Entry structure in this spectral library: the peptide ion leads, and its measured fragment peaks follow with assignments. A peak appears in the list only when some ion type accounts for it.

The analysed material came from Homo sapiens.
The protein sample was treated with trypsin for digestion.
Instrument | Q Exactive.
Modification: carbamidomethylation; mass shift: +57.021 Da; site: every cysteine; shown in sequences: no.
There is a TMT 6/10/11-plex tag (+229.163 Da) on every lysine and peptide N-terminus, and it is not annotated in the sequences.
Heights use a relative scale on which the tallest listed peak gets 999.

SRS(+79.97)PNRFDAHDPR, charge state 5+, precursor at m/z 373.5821
110.071 916 immonium H
112.087 91 immonium R-NH3
120.081 106 immonium F
136.589 31 y2²⁺
157.108 19 y1-H2O
158.092 64 y1-NH3
175.119 544 y1
181.108 64 int(AH-CO)
209.103 45 int(AH)
212.103 19 int(PN)
230.170 77 intact tag
237.155 146 b2²⁺
253.093 68 int(HD)
254.161 69 y2-H2O
255.145 102 y2-NH3
262.632 22 y4²⁺
271.666 222 b3-H3PO4²⁺
272.171 999 y2
317.202 44 b1
320.654 89 b3²⁺
324.130 39 int(DAH)
377.214 20 b5-H3PO4²⁺
423.869 98 b8³⁺
456.278 29 b2-NH3
533.246 30 int(NRFD)
586.312 38 b8-H3PO4²⁺
630.299 174 int(PNRFD)
635.298 20 b8²⁺
701.336 31 int(PNRFDA)
Estimated probability: 99%

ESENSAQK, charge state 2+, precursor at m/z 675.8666
230.170 999 intact tag
331.218 107 a1
359.212 189 b1
376.275 239 y1
418.248 58 a2
446.244 91 b2
487.308 39 y2-NH3
504.334 87 y2
547.293 41 a3
575.286 105 b3
575.369 52 y3
661.334 40 a4
662.404 69 y4
689.330 163 b4
748.362 63 a5
776.362 150 b5
776.445 73 y5
819.402 59 a6
829.390 43 b6-H2O
847.397 94 b6
947.462 55 a7
958.435 43 b7-NH3
975.460 92 b7
992.517 54 y7
Estimated probability: 99%

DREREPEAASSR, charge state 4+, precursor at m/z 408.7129
112.086 408 immonium R-NH3
158.092 496 y1-NH3
175.119 999 y1
199.107 214 int(EP-CO)
227.102 290 int(EP)
230.170 263 intact tag
245.124 369 y2-NH3
251.152 151 b2²⁺
262.151 242 y2
262.819 266 b4³⁺
305.832 146 b5³⁺
331.172 87 y3-H2O
332.156 309 y3-NH3
338.182 182 b6³⁺
345.197 272 b1
349.182 608 y3
381.197 439 b7³⁺
384.721 115 b4-H2O²⁺
385.212 588 b4-NH3²⁺
393.725 173 b4²⁺
404.879 162 b8³⁺
420.219 791 y4
449.733 927 b5-NH3²⁺
458.245 176 b5²⁺
473.249 166 y5-H2O
484.275 105 b2-NH3
491.257 864 y5
498.259 230 b6-NH3²⁺
562.289 105 b7-H2O²⁺
562.782 536 b7-NH3²⁺
571.294 153 b7²⁺
602.287 99 y6-H2O
606.811 111 b8²⁺
620.298 225 y6
717.351 205 y7
Estimated probability: 99%

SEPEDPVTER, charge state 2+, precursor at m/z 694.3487
112.087 30 immonium R-NH3
157.108 13 y1-H2O
158.092 63 y1-NH3
169.133 106 int(PV-CO)
175.119 310 y1
185.091 10 int(DP-CO)
197.128 55 int(PV)
199.107 15 int(EP-CO)
203.102 42 int(TE-CO)
209.091 12 int(EP-H2O)
213.086 16 int(DP)
227.102 23 int(EP)
230.170 214 intact tag
231.097 80 int(TE)
280.164 31 int(PVT-H2O)
287.134 23 y2-NH3
289.207 60 a1
298.176 49 int(PVT)
304.160 20 y2
312.154 17 int(DPV)
317.201 135 b1
342.128 84 int(PED)
388.182 72 y3-NH3
405.208 27 y3
418.249 179 a2
427.217 25 int(PVTE)
428.232 25 b2-H2O
446.244 265 b2
543.296 28 b3
583.321 35 y5-H2O
584.302 72 y5-NH3
601.329 999 y5
644.344 42 a4
672.338 94 b4
716.357 18 y6
769.350 35 b5-H2O
787.365 474 b5
884.417 15 b6
942.449 71 y8
955.490 20 a7
983.481 10 b7
1071.495 13 y9
Estimated probability: 99%

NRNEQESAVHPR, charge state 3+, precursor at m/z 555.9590
110.071 999 immonium H
112.086 111 immonium R-NH3
157.108 47 y1-H2O
158.092 148 y1-NH3
175.119 283 y1
205.119 31 y3²⁺
230.169 95 intact tag
235.118 86 int(HP)
237.133 29 int(VH)
250.660 102 b2²⁺
255.145 299 y2-NH3
258.108 31 int(EQ)
272.171 306 y2
299.168 32 b3-NH3²⁺
307.681 31 b3²⁺
344.211 85 b1
372.203 136 b4²⁺
392.203 50 y3-NH3
395.202 61 int(SAVH)
409.230 109 y3
436.232 49 b5²⁺
483.288 86 b2-NH3
500.754 124 b6²⁺
508.297 90 y4
535.266 49 b7-H2O²⁺
544.268 340 b7²⁺
550.284 34 prec-NH3³⁺
570.784 54 b8-H2O²⁺
579.335 82 y5
579.786 287 b8²⁺
597.330 158 b3-NH3
629.322 83 b9²⁺
666.367 199 y6
726.372 111 b4-NH3
777.398 41 y7-H2O
795.409 87 y7
906.444 38 y8-NH3
923.468 67 y8
983.478 55 b6-NH3
1052.514 47 y9
1130.571 144 a8
1158.566 110 b8
1229.639 172 a9
1257.632 79 b9
Estimated probability: 99%

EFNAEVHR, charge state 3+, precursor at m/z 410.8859
110.071 733 immonium H
112.087 76 immonium R-NH3
120.081 655 immonium F
156.592 114 y2²⁺
157.108 42 y1-H2O
158.092 180 y1-NH3
173.092 46 int(AE-CO)
175.119 814 y1
201.087 38 int(AE)
206.126 30 y3²⁺
209.139 27 int(VH-CO)
230.170 821 intact tag
237.134 120 int(VH)
294.166 51 y2-H2O
295.151 176 y2-NH3
312.177 293 y2
331.217 355 a1
348.166 38 int(EVH-H2O)
359.212 999 b1
366.176 32 int(EVH)
393.233 49 y3-H2O
394.220 54 y3-NH3
478.285 235 a2
488.268 74 b2-H2O
506.280 507 b2
522.278 73 y4-H2O
540.288 183 y4
592.328 182 a3
611.324 90 y5
620.323 477 b3
663.368 92 a4
691.360 78 b4
792.408 28 a5
803.376 32 b5-NH3
820.397 39 b5
Estimated probability: 99%